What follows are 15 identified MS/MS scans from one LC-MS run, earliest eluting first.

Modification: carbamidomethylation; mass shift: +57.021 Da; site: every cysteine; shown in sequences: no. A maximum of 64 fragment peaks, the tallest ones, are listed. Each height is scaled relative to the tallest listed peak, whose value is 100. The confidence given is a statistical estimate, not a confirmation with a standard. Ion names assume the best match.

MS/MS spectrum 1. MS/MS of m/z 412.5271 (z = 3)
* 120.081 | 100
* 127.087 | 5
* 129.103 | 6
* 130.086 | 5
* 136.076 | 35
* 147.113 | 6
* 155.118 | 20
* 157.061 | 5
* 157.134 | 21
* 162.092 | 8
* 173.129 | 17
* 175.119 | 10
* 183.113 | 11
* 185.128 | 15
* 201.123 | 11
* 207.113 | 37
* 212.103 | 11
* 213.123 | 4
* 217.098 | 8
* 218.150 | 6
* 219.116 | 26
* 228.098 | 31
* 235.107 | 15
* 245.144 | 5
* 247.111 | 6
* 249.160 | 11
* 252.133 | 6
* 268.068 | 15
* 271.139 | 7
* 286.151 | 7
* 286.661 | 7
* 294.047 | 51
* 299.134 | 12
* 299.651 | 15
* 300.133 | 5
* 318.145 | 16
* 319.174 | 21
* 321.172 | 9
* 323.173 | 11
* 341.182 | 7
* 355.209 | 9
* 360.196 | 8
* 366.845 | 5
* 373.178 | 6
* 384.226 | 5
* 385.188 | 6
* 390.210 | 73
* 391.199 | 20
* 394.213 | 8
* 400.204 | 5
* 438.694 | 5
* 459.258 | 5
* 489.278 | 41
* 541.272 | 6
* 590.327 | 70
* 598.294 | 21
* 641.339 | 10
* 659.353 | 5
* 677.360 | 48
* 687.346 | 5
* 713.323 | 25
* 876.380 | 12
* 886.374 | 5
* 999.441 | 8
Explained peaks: 147.113 (y1) | 218.150 (y2) | 355.209 (y3) | 541.272 (y5) | 271.139 (y5^2) | 598.294 (y6) | 299.651 (y6^2) | 713.323 (y7) | 876.380 (y8) | 438.694 (y8^2) | 247.111 (b2) | 360.196 (b3) | 129.103 (y1-H2O) | 130.086 (y1-NH3) | 201.123 (y2-NH3) | 183.113 (b2-CH4SO) | 459.258 (b4-CH4SO) | 219.116 (a2) | 391.199 (p-CH4SO^3) | 136.076 (Imm-Y)
Best candidate: M(+15.99)VLYDGGEHAK, probability 0.99
Monoisotopic mass: 1234.5652 Da
Cleavages seen: 8 of 10
From protein: Formate dehydrogenase (AO090701000046, Q2U9F8)
Taxon: Aspergillus oryzae
Likely interfering peptide: FSTVAGSR, charge 2, m/z 412.72; its peaks: 175.119 (y1) | 235.107 (b2) | 319.174 (y3) | 390.210 (y4) | 489.278 (y5) | 590.327 (y6) | 677.360 (y7)

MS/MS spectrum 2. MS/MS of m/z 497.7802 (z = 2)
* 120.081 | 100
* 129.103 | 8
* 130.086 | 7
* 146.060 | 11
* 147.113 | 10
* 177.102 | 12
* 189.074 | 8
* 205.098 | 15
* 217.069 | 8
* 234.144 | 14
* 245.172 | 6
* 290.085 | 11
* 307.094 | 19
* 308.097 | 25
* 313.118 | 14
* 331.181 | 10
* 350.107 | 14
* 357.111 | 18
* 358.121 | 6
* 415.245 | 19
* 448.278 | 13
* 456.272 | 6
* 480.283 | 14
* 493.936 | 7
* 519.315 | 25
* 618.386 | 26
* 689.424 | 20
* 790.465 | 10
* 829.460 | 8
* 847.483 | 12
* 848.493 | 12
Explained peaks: 147.113 (y1) | 234.144 (y2) | 448.278 (y4) | 519.315 (y5) | 618.386 (y6) | 689.424 (y7) | 790.465 (y8) | 847.483 (y9) | 205.098 (b2) | 129.103 (y1-H2O) | 130.086 (y1-NH3) | 415.245 (y9-H2O^2) | 177.102 (a2) | 120.081 (Imm-F) | 848.493 (y9 iso1)
Best candidate: FGTAVATLSK, probability 0.99
Monoisotopic mass: 993.5495 Da
Cleavages seen: 8 of 9
From protein: DNA, SC038 (AO090038000131, Q2U395)
Taxon: Aspergillus oryzae

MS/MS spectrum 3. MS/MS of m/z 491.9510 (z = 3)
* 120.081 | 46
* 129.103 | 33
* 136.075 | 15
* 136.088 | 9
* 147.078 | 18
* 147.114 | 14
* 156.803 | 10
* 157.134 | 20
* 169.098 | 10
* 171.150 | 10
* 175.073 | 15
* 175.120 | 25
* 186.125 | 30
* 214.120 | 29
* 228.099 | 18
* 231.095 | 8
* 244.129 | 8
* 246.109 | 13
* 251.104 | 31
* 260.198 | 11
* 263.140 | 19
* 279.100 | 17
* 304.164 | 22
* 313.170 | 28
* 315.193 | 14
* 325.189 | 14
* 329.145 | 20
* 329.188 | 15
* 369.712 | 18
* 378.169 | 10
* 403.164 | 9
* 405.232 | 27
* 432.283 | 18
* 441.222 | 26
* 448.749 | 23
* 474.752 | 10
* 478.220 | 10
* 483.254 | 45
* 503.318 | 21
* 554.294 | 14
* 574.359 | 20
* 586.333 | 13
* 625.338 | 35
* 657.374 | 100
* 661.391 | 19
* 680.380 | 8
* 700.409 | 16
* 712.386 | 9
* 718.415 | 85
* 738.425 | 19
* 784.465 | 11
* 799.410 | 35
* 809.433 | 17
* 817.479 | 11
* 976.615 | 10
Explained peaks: 147.114 (y1) | 260.198 (y2) | 432.283 (y4) | 503.318 (y5) | 574.359 (y6) | 661.391 (y7) | 718.415 (y8) | 817.479 (y9) | 586.333 (b6) | 657.374 (b7) | 329.188 (b7^2) | 129.103 (y1-H2O) | 700.409 (y8-H2O) | 738.425 (b8-H2O) | 244.129 (VGS internal) | 325.189 (PVGA internal) | 120.081 (Imm-F)
Best candidate: FGKPVGAVGSAATALK, probability 0.99
Monoisotopic mass: 1472.8351 Da
Cleavages seen: 9 of 15
From protein: Catalase B (catB, Q877A8)
Taxon: Aspergillus oryzae

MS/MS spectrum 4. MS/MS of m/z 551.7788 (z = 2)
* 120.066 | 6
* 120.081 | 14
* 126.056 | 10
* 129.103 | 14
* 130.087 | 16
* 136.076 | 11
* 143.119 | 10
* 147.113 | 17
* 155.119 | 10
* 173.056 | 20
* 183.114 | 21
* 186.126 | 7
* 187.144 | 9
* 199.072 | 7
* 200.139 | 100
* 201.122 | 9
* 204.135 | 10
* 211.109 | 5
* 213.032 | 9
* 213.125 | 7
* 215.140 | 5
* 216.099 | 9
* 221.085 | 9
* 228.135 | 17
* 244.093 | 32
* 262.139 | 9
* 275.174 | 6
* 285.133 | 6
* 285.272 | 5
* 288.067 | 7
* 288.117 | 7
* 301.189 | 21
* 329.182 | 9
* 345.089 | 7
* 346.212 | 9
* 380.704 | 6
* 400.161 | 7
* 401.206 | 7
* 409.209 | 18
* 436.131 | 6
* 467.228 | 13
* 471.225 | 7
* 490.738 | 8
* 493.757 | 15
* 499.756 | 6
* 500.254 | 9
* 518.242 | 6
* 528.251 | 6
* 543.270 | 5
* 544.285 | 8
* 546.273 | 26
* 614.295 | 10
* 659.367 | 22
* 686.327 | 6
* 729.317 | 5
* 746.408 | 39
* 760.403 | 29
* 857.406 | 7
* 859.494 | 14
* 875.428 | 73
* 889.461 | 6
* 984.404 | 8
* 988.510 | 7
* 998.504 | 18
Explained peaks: 147.113 (y1) | 262.139 (y2) | 409.209 (y3) | 546.273 (y4) | 760.403 (y6) | 380.704 (y6^2) | 875.428 (y7) | 988.510 (y8) | 228.135 (b2) | 129.103 (y1-H2O) | 130.087 (y1-NH3) | 528.251 (y4-H2O) | 857.406 (y7-H2O) | 211.109 (b2-NH3) | 200.139 (a2) | 543.270 (p-NH3^2) | 187.144 (TI-CO internal) | 215.140 (TI internal) | 400.161 (HFD internal) | 467.228 (DTIH internal) | 120.081 (Imm-F)
Best candidate: NLDTIHFDK, probability 0.99
Monoisotopic mass: 1101.5455 Da
Cleavages seen: 7 of 8
From protein: DNA, SC012 (AO090012000708, Q2UC76)
Taxon: Aspergillus oryzae

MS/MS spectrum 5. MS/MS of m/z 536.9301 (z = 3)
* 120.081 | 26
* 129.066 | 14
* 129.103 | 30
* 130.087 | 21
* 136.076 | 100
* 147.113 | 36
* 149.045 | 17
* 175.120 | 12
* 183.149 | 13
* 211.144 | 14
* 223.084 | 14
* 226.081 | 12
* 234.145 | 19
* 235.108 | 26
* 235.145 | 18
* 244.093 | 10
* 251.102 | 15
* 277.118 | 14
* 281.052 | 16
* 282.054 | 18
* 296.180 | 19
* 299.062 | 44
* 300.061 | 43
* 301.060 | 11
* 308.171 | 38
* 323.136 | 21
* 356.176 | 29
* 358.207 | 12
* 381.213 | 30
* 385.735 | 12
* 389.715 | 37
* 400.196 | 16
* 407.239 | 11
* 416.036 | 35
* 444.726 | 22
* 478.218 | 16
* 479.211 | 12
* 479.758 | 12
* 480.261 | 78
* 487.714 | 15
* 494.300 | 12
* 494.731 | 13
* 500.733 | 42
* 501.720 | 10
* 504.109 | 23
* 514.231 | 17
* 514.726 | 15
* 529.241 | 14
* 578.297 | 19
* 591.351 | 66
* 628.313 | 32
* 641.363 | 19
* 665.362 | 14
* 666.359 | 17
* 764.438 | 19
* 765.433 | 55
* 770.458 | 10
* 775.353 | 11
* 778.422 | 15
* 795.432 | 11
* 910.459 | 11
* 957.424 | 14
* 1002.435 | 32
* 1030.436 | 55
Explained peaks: 147.113 (y1) | 234.145 (y2) | 381.213 (y3) | 494.300 (y4) | 591.351 (y5) | 296.180 (y5^2) | 400.196 (b3) | 529.241 (b4) | 628.313 (b5) | 775.353 (b6) | 129.103 (y1-H2O) | 130.087 (y1-NH3) | 235.145 (a2) | 120.081 (Imm-F) | 136.076 (Imm-Y)
Best candidate: YVHEVM(+15.99)ENPLFSK, probability 0.99
Monoisotopic mass: 1607.7654 Da
Cleavages seen: 9 of 12
From protein: Mannitol 2-dehydrogenase (AO090011000230, Q2U100)
Taxon: Aspergillus oryzae

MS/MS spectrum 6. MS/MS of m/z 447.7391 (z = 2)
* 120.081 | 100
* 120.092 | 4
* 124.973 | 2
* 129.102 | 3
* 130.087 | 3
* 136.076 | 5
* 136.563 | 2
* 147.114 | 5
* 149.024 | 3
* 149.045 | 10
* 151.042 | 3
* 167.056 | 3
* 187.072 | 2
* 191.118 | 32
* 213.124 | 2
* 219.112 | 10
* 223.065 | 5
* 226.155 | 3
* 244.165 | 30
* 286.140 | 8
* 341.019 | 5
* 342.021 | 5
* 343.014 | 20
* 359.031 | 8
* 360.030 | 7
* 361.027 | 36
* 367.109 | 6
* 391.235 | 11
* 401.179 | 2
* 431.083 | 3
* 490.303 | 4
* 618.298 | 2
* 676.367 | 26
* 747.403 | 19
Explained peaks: 147.114 (y1) | 244.165 (y2) | 391.235 (y3) | 490.303 (y4) | 676.367 (y6) | 747.403 (y7) | 219.112 (b2) | 129.102 (y1-H2O) | 130.087 (y1-NH3) | 226.155 (y2-H2O) | 191.118 (a2) | 187.072 (GE internal) | 286.140 (GEV internal) | 120.081 (Imm-F)
Best candidate: FAGEVFPK, probability 0.99
Monoisotopic mass: 893.4647 Da
Cleavages seen: 6 of 7
From protein: adenosine deaminase (AO090011000062, Q2U1E5)
Taxon: Aspergillus oryzae

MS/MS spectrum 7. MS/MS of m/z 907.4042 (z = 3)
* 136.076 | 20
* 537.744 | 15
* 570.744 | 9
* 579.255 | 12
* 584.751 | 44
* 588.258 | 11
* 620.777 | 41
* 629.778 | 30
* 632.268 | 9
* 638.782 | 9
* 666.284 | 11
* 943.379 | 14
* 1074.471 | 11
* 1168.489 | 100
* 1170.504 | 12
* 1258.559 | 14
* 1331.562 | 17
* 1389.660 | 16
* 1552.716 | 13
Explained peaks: 666.284 (y5) | 943.379 (y7) | 1168.489 (y9) | 584.751 (y9^2) | 1331.562 (y10) | 1074.471 (b9) | 537.744 (b9^2) | 588.258 (b10^2) | 638.782 (b11^2) | 1389.660 (b12) | 1552.716 (b13) | 579.255 (b10-H2O^2) | 1258.559 (b11-H2O) | 629.778 (b11-H2O^2) | 632.268 (PQNYE internal) | 136.076 (Imm-Y)
Best candidate: M(+15.99)QIYHGNVDTTLYPQNYEETCK, probability 0.90
Monoisotopic mass: 2719.1894 Da
Cleavages seen: 7 of 21
From protein: Acetylxylan esterase A (axeA, Q75P26)
Taxon: Aspergillus oryzae

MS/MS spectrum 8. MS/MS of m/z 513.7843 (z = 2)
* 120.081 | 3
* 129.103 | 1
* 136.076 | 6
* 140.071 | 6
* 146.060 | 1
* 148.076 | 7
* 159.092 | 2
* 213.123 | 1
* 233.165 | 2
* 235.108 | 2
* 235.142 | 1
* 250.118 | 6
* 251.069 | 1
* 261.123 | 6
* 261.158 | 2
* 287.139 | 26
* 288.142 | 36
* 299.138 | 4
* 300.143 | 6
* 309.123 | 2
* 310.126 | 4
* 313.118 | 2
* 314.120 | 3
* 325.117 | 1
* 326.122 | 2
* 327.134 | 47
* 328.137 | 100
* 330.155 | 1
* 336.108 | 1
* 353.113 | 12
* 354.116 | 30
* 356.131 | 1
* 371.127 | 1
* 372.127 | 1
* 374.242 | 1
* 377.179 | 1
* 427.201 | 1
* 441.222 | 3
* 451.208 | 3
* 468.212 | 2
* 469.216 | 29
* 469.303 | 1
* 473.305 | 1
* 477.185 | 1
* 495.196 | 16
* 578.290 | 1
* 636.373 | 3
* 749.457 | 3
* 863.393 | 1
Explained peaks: 374.242 (y3) | 473.305 (y4) | 636.373 (y5) | 749.457 (y6) | 129.103 (y1-H2O) | 250.118 (a2) | 136.076 (Imm-Y)
Best candidate: NYLYVNIK, probability 0.90
Monoisotopic mass: 1025.5546 Da
Cleavages seen: 4 of 7
From protein: DNA, SC113 (AO090113000080, Q2U5M9)
Taxon: Aspergillus oryzae

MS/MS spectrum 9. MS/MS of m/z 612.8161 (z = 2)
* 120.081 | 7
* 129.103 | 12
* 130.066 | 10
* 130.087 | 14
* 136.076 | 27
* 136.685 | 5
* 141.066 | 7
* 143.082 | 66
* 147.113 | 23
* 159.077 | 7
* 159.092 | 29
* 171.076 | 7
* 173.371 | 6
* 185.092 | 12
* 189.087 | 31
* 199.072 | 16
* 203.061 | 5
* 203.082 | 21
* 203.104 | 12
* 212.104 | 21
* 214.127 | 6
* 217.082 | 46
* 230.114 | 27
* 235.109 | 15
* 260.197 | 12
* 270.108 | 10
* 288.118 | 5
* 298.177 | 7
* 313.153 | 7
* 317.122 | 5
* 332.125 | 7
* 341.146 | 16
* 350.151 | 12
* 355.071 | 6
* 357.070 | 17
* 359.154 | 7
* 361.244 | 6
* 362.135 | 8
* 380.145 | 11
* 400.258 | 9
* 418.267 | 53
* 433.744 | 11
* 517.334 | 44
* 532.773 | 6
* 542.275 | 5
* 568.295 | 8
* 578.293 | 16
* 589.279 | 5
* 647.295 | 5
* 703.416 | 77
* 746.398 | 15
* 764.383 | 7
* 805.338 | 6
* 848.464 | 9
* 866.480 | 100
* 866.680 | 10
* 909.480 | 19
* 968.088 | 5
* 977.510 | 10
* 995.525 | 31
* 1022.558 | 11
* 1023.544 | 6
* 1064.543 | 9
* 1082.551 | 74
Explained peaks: 147.113 (y1) | 260.197 (y2) | 361.244 (y3) | 418.267 (y4) | 517.334 (y5) | 703.416 (y6) | 866.480 (y7) | 433.744 (y7^2) | 995.525 (y8) | 1082.551 (y9) | 143.082 (b2) | 230.114 (b3) | 359.154 (b4) | 129.103 (y1-H2O) | 130.087 (y1-NH3) | 400.258 (y4-H2O) | 848.464 (y7-H2O) | 977.510 (y8-H2O) | 1064.543 (y9-H2O) | 532.773 (y9-H2O^2) | 568.295 (y10-H2O^2) | 212.104 (b3-H2O) | 341.146 (b4-H2O) | 141.066 (AS-H2O internal) | 159.077 (AS internal) | 189.087 (SE-CO internal) | 199.072 (SE-H2O internal) | 217.082 (SE internal) | 270.108 (ASE-H2O internal) | 288.118 (ASE internal) | 350.151 (YW internal) | 362.135 (SEY-H2O internal) | 380.145 (SEY internal) | 136.076 (Imm-Y) | 159.092 (Imm-W)
Best candidate: AASEYWVGTIK, probability 0.99
Monoisotopic mass: 1223.6186 Da
Cleavages seen: 9 of 10
From protein: DNA, SC011 (AO090011000362, Q2U0N8)
Taxon: Aspergillus oryzae

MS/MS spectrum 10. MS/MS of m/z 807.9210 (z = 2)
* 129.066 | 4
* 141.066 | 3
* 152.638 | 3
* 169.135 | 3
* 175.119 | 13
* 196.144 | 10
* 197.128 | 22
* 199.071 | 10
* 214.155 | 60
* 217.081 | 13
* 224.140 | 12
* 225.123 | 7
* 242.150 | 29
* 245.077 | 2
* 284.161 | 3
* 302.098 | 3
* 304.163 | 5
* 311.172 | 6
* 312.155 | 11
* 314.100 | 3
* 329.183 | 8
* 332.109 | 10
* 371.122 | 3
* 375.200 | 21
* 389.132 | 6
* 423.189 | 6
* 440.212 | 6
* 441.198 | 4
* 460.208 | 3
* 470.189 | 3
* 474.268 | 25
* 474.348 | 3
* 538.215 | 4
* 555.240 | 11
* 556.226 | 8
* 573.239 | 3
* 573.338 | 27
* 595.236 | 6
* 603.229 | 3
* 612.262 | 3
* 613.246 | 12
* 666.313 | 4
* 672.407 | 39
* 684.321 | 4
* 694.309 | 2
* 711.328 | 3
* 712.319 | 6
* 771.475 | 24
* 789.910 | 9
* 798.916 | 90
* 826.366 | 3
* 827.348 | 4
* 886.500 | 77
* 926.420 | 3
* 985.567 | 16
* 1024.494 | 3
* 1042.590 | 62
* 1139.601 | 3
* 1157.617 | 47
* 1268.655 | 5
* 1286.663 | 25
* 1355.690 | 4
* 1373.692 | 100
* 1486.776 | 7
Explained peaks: 175.119 (y1) | 304.163 (y2) | 375.200 (y3) | 474.268 (y4) | 573.338 (y5) | 672.407 (y6) | 771.475 (y7) | 886.500 (y8) | 985.567 (y9) | 1042.590 (y10) | 1157.617 (y11) | 1286.663 (y12) | 1373.692 (y13) | 1486.776 (y14) | 242.150 (b2) | 329.183 (b3) | 1139.601 (y11-H2O) | 1268.655 (y12-H2O) | 1355.690 (y13-H2O) | 224.140 (b2-H2O) | 225.123 (b2-NH3) | 311.172 (b3-H2O) | 312.155 (b3-NH3) | 440.212 (b4-H2O) | 441.198 (b4-NH3) | 555.240 (b5-H2O) | 556.226 (b5-NH3) | 612.262 (b6-H2O) | 613.246 (b6-NH3) | 711.328 (b7-H2O) | 712.319 (b7-NH3) | 826.366 (b8-H2O) | 827.348 (b8-NH3) | 926.420 (b9-NH3) | 1024.494 (b10-H2O) | 214.155 (a2) | 798.916 (p-H2O^2) | 199.071 (SE-H2O internal) | 217.081 (SE internal) | 245.077 (ED internal) | 302.098 (EDG internal) | 314.100 (SED-H2O internal) | 332.109 (SED internal) | 389.132 (SEDG internal)
Best candidate: QLSEDGVDVVVVAER, probability 0.99
Monoisotopic mass: 1613.8261 Da
Cleavages seen: 14 of 14
From protein: Catalase B (catB, Q877A8)
Taxon: Aspergillus oryzae

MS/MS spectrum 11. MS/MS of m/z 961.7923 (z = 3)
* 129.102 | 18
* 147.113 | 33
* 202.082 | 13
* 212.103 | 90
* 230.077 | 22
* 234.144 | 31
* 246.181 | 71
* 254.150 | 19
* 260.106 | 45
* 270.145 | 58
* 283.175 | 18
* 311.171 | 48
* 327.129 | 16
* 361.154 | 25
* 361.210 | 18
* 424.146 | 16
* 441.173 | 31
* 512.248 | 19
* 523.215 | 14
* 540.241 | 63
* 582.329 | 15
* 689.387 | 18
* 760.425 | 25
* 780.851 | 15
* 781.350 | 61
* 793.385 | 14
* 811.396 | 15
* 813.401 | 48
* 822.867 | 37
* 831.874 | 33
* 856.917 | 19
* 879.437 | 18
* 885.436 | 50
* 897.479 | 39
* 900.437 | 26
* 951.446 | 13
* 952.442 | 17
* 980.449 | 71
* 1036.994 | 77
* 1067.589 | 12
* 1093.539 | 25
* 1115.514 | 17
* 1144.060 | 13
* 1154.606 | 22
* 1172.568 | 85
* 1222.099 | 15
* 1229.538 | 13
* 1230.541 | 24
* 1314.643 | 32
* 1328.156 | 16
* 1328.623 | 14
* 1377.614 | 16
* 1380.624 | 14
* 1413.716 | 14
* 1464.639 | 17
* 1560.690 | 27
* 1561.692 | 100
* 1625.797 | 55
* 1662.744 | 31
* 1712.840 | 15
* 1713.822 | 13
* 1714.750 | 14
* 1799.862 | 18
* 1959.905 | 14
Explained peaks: 147.113 (y1) | 246.181 (y2) | 361.210 (y3) | 689.387 (y6) | 760.425 (y7) | 897.479 (y8) | 1067.589 (y10) | 1154.606 (y11) | 1314.643 (y12) | 1413.716 (y13) | 1625.797 (y15) | 813.401 (y15^2) | 1712.840 (y16) | 856.917 (y16^2) | 1799.862 (y17) | 900.437 (y17^2) | 1959.905 (y18) | 980.449 (y18^2) | 1036.994 (y19^2) | 1093.539 (y20^2) | 1144.060 (y21^2) | 1172.568 (y22^2) | 1222.099 (y23^2) | 885.436 (y25^3) | 230.077 (b2) | 327.129 (b3) | 441.173 (b4) | 540.241 (b5) | 811.396 (b8) | 129.102 (y1-H2O) | 424.146 (b4-NH3) | 523.215 (b5-NH3) | 793.385 (b8-H2O) | 202.082 (a2) | 512.248 (a5) | 212.103 (PN internal) | 260.106 (VC internal) | 311.171 (PNV internal) | 361.154 (ICS internal) | 582.329 (PNVGTI internal)
Best candidate: NDPNVGTIICSSPDVCSGIHATNIDVK, probability 0.99
Monoisotopic mass: 2882.3539 Da
Cleavages seen: 21 of 26
From protein: galacturonan 1,4-alpha-galacturonidase (AO090026000784, Q2UE27)
Taxon: Aspergillus oryzae

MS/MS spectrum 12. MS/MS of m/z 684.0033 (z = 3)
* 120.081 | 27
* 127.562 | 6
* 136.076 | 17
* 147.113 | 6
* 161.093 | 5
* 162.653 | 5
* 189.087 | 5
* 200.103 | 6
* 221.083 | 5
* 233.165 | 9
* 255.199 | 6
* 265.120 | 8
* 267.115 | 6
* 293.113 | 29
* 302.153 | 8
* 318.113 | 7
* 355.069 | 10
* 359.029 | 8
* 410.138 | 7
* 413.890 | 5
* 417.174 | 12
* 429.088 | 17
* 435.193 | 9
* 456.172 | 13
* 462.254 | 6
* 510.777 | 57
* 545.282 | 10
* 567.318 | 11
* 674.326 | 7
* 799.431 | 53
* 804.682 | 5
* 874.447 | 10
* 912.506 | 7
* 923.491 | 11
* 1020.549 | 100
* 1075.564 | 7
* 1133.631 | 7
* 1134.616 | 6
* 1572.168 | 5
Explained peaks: 147.113 (y1) | 923.491 (y9) | 462.254 (y9^2) | 1020.549 (y10) | 510.777 (y10^2) | 1133.631 (y11) | 567.318 (y11^2) | 189.087 (b2) | 318.113 (b3-H2O) | 161.093 (a2) | 410.138 (M(+15.99)FD internal) | 545.282 (PGGPHV internal) | 120.081 (Imm-F)
Best candidate: STM(+15.99)FDATFIPGGPHVESLK, probability 0.90
Monoisotopic mass: 2048.9877 Da
Cleavages seen: 5 of 18
From protein: Catalase (AO090701000158, Q2U962)
Taxon: Aspergillus oryzae

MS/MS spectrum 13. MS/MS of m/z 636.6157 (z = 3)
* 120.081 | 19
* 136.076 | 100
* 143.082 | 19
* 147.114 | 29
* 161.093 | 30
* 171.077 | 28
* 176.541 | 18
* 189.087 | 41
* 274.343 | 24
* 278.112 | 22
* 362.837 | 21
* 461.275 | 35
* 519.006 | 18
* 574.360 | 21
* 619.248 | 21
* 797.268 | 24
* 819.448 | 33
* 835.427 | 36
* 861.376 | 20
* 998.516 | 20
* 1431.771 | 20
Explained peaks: 147.114 (y1) | 461.275 (y4) | 574.360 (y5) | 189.087 (b2) | 797.268 (b8) | 171.077 (b2-H2O) | 161.093 (a2) | 136.076 (Imm-Y)
Best candidate: STSGSM(+15.99)DDLYNM(+15.99)INTVK, probability 0.90
Monoisotopic mass: 1906.8288 Da
Cleavages seen: 5 of 16

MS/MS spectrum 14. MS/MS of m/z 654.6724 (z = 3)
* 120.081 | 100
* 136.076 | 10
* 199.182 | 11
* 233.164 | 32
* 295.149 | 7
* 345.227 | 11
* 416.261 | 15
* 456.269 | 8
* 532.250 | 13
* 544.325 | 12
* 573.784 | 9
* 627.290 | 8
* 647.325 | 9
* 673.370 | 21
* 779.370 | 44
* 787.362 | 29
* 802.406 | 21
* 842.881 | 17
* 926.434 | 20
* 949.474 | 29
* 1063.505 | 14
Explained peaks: 345.227 (y3) | 416.261 (y4) | 544.325 (y5) | 673.370 (y6) | 802.406 (y7) | 949.474 (y8) | 199.182 (a2) | 120.081 (Imm-F)
Best candidate: ILGSVNADATAFEEQAGLR, probability 0.90
Monoisotopic mass: 1960.9854 Da
Cleavages seen: 6 of 18
From protein: Aspartate-semialdehyde dehydrogenase (AO090020000314, Q2U4J7)
Taxon: Aspergillus oryzae

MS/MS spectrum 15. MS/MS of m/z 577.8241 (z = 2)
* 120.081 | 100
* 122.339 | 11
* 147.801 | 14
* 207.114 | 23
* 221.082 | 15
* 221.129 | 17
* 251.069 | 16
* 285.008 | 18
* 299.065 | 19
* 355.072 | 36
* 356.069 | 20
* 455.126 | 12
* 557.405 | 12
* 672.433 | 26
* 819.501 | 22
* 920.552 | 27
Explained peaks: 557.405 (y5) | 672.433 (y6) | 819.501 (y7) | 920.552 (y8) | 207.114 (a2) | 120.081 (Imm-F)
Best candidate: FSTFDLAILK, probability 0.90
Monoisotopic mass: 1153.6383 Da
Cleavages seen: 4 of 9
From protein: DNA, SC011 (AO090011000381, Q2U0M3)
Taxon: Aspergillus oryzae

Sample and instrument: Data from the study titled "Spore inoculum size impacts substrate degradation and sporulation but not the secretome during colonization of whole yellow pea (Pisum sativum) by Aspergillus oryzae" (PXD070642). Organisms in this study: Lathyrus oleraceus and Aspergillus oryzae RIB40. Sample conditions: material: aqueous extract of colonized pea; time: 7 days; medium: whole yellow pea (solid-state fermentation). The peptides come from proteins digested with trypsin. Instrument | Orbitrap Exploris 480.